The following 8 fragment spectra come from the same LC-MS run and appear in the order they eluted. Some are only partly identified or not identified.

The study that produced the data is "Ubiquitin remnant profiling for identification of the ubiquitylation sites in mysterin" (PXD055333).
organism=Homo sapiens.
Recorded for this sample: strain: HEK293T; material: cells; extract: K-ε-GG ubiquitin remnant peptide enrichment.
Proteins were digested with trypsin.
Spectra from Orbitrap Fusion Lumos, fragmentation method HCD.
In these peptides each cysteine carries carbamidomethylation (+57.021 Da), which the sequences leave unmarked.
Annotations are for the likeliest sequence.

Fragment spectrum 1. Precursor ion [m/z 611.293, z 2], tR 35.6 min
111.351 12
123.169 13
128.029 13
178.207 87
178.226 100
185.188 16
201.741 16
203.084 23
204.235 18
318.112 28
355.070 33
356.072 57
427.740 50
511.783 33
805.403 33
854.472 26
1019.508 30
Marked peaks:
b2+: 203.084
b3+: 318.112
y6+: 805.403
y8+: 1019.508
Sequence: MADVSAEEK[+114.0429]K 85%; or MADVSAEEKK[+114.0429] 5%
These differ only in where the modification sits.
Intensity explained: 19%
Bonds covered: 3 of 9
From protein: Ubiquitin-associated domain-containing protein 1 (UBAC1, Q9BSL1)

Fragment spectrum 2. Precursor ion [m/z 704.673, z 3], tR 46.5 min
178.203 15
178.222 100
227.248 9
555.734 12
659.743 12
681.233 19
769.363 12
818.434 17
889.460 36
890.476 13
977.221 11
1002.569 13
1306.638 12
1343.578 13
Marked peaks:
b9++: 555.734
y5+: 818.434
y6+: 889.460
y7+: 1002.569
Sequence: WHNQETGEQIAIK[+114.0429]QCR 60%; or other 40%

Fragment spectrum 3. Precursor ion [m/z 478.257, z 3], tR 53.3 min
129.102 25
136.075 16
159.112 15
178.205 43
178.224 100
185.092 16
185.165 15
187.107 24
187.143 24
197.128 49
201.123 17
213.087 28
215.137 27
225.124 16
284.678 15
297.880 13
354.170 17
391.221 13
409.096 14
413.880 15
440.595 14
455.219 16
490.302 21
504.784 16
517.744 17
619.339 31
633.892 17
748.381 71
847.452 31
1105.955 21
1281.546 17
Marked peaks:
y1-H2O+: 129.102
a2+: 215.137
b2-H2O+: 225.124
b3-H2O+: 354.170
b4-H2O+: 455.219
y3+: 490.302
y4+: 619.339
y5+: 748.381
y6+: 847.452
Sequence: EIETLVEEK[+114.0429]TK 85%; or other 15%
Intensity explained: 33%
Bonds covered: 4 of 10
From protein: Prolyl 3-hydroxylase 1 (P3H1, Q32P28)

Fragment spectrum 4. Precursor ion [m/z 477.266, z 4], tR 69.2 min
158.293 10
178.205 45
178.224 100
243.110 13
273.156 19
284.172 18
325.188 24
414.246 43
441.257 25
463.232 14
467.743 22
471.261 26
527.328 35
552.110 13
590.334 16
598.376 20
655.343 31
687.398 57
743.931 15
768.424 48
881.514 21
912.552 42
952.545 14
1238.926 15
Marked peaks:
int(AGN): 243.110
y2+: 284.172
y7++: 441.257
b3+: 471.261
y5+: 655.343
y6+: 768.424
y7+: 881.514
y8+: 952.545
Sequence: K[+114.0429]LDAGNQLALIEELHK 90%
Intensity explained: 28%
Bonds covered: 6 of 15
From protein: Stalled ribosome sensor GCN1 (GCN1, Q92616)

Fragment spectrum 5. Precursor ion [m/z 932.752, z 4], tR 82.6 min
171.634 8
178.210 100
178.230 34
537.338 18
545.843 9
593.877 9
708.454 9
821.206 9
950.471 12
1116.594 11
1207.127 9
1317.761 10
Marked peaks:
b9-NH3++: 537.338
b9++: 545.843
b10-NH3++: 593.877
b5+: 708.454
y19++: 950.471
y10+: 1116.594
Sequence: RK[+114.0429]PVLPALTINPTIAEGPSPTSEGASEANLVDLQK 60%; or other 40%

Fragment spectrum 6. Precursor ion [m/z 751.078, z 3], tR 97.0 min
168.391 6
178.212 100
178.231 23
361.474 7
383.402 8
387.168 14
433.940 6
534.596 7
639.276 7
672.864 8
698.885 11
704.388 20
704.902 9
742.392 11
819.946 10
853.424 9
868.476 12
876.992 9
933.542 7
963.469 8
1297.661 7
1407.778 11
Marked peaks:
b3+: 387.168
y14++: 698.885
y7+: 742.392
y15++: 819.946
y8-NH3+: 853.424
y13+: 1297.661
Sequence: [-17.0265]-QQFLLK[+114.0429]VVSAAVQAQHSATK 90%
Intensity explained: 20%
Bonds covered: 5 of 19
From protein: Rab3 GTPase-activating protein non-catalytic subunit (RAB3GAP2, Q9H2M9)

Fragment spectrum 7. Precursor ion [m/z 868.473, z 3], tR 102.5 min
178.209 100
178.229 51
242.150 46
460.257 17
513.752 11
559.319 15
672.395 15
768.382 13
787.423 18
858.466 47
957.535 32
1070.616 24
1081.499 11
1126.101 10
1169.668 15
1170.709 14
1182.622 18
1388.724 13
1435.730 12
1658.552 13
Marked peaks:
b2+: 242.150
y4+: 460.257
y5+: 559.319
y6+: 672.395
y7+: 787.423
y8+: 858.466
y9+: 957.535
y10+: 1070.616
Sequence: IQISGSNYK[+114.0429]SLEVLVADLVNAQK 90%
Intensity explained: 43%
Bonds covered: 8 of 22
From protein: E3 ubiquitin-protein ligase XIAP (XIAP, P98170)

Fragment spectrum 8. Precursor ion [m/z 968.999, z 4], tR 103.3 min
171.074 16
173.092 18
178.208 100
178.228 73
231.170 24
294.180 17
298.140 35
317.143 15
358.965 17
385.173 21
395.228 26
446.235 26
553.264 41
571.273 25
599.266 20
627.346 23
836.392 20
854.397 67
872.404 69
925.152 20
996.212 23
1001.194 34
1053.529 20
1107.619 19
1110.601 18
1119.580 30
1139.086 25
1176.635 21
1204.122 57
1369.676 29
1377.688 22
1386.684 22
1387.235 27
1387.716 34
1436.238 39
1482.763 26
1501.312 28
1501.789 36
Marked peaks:
b2+: 173.092
y2+: 231.170
int(VPP): 294.180
int(AEP): 298.140
int(PAES): 385.173
int(PPVT): 395.228
a6+: 571.273
b6+: 599.266
y6+: 627.346
b9-H2O+: 854.397
b9+: 872.404
y27+++: 1001.194
y21++: 1204.122
y12+: 1369.676
y13+: 1482.763
y27++: 1501.312
Sequence: TAEPAESSVPPVTSIGIDNLGLK[+114.0429]LEENLQETHSAVL 60%; or other 40%